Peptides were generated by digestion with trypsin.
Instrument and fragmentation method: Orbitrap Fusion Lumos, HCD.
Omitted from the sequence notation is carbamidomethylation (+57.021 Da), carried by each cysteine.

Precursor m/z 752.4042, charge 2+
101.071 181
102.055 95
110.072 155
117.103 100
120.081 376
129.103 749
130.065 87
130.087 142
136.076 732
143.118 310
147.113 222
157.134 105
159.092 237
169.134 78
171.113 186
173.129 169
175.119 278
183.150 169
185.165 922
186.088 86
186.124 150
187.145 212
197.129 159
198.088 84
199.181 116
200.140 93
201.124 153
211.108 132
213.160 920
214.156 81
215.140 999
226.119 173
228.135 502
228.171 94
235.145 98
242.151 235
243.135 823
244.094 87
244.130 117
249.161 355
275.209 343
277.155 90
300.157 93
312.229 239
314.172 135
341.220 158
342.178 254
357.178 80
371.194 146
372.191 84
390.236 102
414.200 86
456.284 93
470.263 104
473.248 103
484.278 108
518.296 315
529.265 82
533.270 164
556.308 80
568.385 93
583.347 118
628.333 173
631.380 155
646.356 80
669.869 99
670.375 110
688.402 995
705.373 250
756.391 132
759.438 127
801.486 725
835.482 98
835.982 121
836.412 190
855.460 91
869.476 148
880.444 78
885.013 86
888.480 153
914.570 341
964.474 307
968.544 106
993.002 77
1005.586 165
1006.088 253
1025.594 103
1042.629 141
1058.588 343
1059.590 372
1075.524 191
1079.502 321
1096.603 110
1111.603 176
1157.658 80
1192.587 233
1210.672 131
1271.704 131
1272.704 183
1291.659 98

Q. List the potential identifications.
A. VLVLDGAMGTMIQR
Match probability: 0.99
Next best: n/a

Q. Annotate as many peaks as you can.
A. y1 175.119, y6 705.373, y7 836.412, y9 964.474, y10 1079.502, y11 1192.587, y12 1291.659, b2 213.160, b3 312.229, a2 185.165, immonium Q 101.071
Probable co-eluting peptide: IEAGLVKVGDEVQILGLGADKK/3 at m/z 751.43, with y1 147.113, b2 243.135, y2 275.209, b3 314.172, b4 371.194, y3 390.236, b5 484.278, y5 518.296, b6 583.347, y6 631.380, y7 688.402, y8 801.486, y9 914.570, y10 1042.629, b11 1111.603, b12 1210.672